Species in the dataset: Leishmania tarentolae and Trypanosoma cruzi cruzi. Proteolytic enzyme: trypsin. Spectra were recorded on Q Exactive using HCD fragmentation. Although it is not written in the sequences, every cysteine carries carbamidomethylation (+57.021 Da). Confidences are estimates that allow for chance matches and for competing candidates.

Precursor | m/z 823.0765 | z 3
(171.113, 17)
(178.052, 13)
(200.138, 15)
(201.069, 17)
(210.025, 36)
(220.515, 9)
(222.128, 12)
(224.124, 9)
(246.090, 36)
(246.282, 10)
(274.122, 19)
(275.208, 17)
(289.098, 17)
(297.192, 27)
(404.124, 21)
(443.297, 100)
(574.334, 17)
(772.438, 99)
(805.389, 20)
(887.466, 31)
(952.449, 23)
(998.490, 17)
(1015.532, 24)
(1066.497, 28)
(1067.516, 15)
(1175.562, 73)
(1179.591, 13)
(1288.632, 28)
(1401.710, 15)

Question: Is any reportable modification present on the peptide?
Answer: None to report.

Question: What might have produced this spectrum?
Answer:
- MNSGKSSLFNLLCQDPTMPAKK (prob. 99%)

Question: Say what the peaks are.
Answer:
443.297 y4+
772.438 y7+
1175.562 y10+
246.090 b2+
887.466 y8+
1066.497 b10+
1288.632 y11+
297.192 internal PAK
1015.532 y9+
952.449 b9+
404.124 internal CQD
805.389 b8+
274.122 internal LC
574.334 y5+
998.490 y9-NH3+
289.098 internal CQ
275.208 y2+
200.138 internal AK
1401.710 y12+
1179.591 b11+

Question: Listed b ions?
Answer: b2, b8, b9, b10 and b11.

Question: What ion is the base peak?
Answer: Peak at m/z 443.297, assigned y4+: the last 4 residues (PAKK), charge 1+.